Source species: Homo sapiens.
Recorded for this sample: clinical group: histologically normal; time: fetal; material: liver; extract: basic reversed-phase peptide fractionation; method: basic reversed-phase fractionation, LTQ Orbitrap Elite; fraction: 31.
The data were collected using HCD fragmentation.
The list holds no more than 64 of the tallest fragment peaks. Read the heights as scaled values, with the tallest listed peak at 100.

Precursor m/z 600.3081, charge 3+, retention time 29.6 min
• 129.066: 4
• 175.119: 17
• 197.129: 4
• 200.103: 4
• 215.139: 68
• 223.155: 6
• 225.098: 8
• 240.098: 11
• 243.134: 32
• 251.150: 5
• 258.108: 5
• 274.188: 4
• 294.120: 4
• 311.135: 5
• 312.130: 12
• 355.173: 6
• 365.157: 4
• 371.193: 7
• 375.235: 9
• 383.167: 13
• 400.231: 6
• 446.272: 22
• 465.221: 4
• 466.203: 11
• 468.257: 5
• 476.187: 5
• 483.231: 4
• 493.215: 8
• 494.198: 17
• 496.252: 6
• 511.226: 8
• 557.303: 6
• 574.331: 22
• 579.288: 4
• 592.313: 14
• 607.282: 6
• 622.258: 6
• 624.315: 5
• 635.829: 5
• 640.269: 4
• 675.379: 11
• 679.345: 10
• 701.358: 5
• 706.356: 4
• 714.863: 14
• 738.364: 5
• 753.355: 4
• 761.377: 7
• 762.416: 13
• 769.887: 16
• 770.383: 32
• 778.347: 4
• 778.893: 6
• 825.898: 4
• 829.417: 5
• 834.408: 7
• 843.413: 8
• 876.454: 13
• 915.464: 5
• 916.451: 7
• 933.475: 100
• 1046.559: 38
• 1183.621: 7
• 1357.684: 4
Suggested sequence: LEQASSHIGNSTQATVR, probability 99%
PTMs: none | Theoretical neutral mass: 1797.8969 Da | Share of listed intensity explained: 79% | Bond coverage: 16 of 16 | Protein: Atlastin-3 (ATL3, Q6DD88) | Location: 511-527 | Stretches of unproven order: none
Fragment matches: {"175.119": "y1", "200.103": "internal QA", "215.139": "a2", "223.155": "internal HI-CO", "225.098": "internal SH", "240.098": "internal EQ-H2O", "243.134": "b2", "251.150": "internal HI", "258.108": "internal EQ", "274.188": "y2", "294.120": "internal SSH-H2O", "312.130": "internal SSH", "371.193": "b3", "375.235": "y3", "383.167": "internal ASSH", "446.272": "y4", "557.303": "y5-NH3", "574.331": "y5", "592.313": "y11++", "635.829": "y12++", "675.379": "y6", "679.345": "y13++", "706.356": "y14-NH3++", "714.863": "y14++", "753.355": "b7", "762.416": "y7", "769.887": "y15-H2O++", "770.383": "y15-NH3++", "778.893": "y15++", "834.408": "y16-H2O++", "843.413": "y16++", "876.454": "y8", "915.464": "y9-H2O", "916.451": "y9-NH3", "933.475": "y9", "1046.559": "y10", "1183.621": "y11", "1357.684": "y13"}